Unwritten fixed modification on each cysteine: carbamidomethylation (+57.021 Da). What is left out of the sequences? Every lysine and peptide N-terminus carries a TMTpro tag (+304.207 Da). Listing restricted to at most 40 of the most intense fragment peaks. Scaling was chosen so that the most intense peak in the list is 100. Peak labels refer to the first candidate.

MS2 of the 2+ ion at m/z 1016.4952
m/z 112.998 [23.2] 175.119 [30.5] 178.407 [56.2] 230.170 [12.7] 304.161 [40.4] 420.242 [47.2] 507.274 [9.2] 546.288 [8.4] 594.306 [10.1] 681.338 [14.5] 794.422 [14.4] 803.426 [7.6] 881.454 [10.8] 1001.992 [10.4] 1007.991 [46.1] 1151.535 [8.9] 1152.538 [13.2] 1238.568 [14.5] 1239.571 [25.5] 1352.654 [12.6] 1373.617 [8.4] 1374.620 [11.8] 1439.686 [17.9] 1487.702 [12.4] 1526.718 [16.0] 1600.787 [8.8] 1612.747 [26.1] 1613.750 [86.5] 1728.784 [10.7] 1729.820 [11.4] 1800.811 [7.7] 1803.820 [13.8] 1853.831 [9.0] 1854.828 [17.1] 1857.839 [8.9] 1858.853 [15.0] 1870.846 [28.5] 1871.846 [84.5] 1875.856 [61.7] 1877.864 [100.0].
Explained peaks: 420.24 b1 | 304.16 y2 | 175.12 y1 | 1612.75 y15 | 1238.57 y11 | 681.34 b4 | 794.42 b5 | 1374.62 b11 isotope | 881.45 b6 | 594.31 b3 | 507.27 b2 | 1151.54 y10 | 1373.62 b11 | 546.29 y4 | 803.43 y7
ID: DSSSLSSCTSGILEER
Chance of being right: 99%
Competing matches: none close
Mods: only the fixed ones
Calculated mass: 2030.9751 Da
Error: +0.4 ppm
Protein match: Cdc42 effector protein 4 (CDC42EP4, Q9H3Q1)
Species: Homo sapiens
Stretches of unproven order: S7-T9, S10-G11, L13-E14

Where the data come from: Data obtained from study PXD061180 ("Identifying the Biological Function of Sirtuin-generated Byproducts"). The sample was prepared from Homo sapiens. Experimental condition: strain: HCT116; material: cell lysate; extract: soluble fraction after 48-58 °C heat gradient; multiplexed treatments: water control, O-acetyl-ADP-ribose, ADP-ribose, nicotinamide, NAD, AMP (1 mM each). Protein digestion was performed with trypsin. Recorded with HCD fragmentation (instrument: Orbitrap Fusion Lumos).